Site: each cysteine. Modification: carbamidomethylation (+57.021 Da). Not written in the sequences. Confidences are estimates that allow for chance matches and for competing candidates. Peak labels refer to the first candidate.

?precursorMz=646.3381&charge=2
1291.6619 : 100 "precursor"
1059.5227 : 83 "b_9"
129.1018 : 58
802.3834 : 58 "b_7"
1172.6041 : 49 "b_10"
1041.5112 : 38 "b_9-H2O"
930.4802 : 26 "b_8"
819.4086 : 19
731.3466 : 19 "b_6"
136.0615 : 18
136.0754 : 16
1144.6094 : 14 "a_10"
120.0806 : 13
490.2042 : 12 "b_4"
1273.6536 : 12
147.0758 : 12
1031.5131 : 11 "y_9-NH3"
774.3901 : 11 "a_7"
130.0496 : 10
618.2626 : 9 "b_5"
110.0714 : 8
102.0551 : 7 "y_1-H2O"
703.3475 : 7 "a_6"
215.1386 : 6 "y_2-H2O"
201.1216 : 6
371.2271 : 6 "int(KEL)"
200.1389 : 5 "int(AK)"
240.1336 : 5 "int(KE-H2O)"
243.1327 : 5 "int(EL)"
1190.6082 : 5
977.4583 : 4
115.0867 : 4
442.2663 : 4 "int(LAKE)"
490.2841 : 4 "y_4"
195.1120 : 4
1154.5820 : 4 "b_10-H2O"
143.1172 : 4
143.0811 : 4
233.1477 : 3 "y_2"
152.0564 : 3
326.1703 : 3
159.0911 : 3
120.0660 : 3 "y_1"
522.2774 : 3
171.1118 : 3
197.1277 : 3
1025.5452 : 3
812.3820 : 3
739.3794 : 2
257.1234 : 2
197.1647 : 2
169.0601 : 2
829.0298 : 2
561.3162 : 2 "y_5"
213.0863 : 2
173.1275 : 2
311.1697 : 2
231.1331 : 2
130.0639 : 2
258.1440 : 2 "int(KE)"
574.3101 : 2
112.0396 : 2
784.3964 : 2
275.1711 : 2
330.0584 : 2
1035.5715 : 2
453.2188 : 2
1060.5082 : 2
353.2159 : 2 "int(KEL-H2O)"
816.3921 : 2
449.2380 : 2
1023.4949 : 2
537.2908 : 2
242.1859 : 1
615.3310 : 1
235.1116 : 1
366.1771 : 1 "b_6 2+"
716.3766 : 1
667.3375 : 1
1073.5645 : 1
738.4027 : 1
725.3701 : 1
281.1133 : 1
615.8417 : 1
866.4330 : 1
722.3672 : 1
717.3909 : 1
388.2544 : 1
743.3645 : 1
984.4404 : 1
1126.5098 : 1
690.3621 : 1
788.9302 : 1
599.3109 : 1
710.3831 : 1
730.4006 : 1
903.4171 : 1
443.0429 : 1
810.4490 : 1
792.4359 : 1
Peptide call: SRMDQLAKELT
How sure: 99%
Mods: none | Theoretical neutral mass: 1290.6602 Da | Precursor error: +1.1 ppm | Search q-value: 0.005 | Precursor neutral mass: 1290.662 Da

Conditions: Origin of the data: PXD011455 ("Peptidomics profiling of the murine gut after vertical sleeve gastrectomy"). In terms of species, the sample is from Mus musculus. The study asks whether raised plasma GLP-1 and PYY after bariatric surgery come from changes in gut hormone production. Peptides were profiled in stomach, intestinal regions and pancreas of mice after vertical sleeve gastrectomy or sham surgery. Sample details: extract: 80% acetonitrile supernatant, HLB solid phase extraction, reduced and alkylated peptides. Note that the peptides were measured with no protease digestion. Data acquired on Q Exactive.